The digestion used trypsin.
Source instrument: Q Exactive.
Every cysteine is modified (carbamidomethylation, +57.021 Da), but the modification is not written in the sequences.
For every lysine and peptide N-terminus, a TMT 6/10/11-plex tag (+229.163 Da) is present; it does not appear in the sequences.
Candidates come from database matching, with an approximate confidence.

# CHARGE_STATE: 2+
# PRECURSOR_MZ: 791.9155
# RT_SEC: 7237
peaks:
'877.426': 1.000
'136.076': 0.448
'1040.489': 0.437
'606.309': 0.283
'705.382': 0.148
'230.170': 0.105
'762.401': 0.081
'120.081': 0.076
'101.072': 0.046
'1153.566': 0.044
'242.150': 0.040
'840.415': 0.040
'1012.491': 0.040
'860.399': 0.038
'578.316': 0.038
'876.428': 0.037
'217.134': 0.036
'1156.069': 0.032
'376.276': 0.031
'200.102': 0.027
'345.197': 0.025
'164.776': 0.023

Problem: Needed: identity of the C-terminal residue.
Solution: Leucine or isoleucine (L/I)

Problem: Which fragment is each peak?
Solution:
345.197 b1 +D
606.309 b3 +FN
705.382 b4 +V
762.401 b5 +G
877.426 b6 +D
1040.489 b7 +Y
1153.566 b8 +I
860.399 b6-17
578.316 a3
1012.491 a7
200.102 int QA
242.150 int IQ
101.072 imm(Q)
120.081 imm(F)
136.076 imm(Y)
230.170 whole tag

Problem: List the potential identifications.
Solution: DFNVGDYIQAVL
Assignment confidence: 99%

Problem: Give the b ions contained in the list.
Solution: b1, b3, b4, b5, b6, b7 and b8.

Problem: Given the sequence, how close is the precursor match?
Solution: Error in ppm: -4.9 (calculated m/z 791.9194).

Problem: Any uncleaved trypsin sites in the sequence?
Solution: No.

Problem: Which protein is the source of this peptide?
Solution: Alpha-1,4 glucan phosphorylase (pygl, Q5RKM9), residues 258 to 269.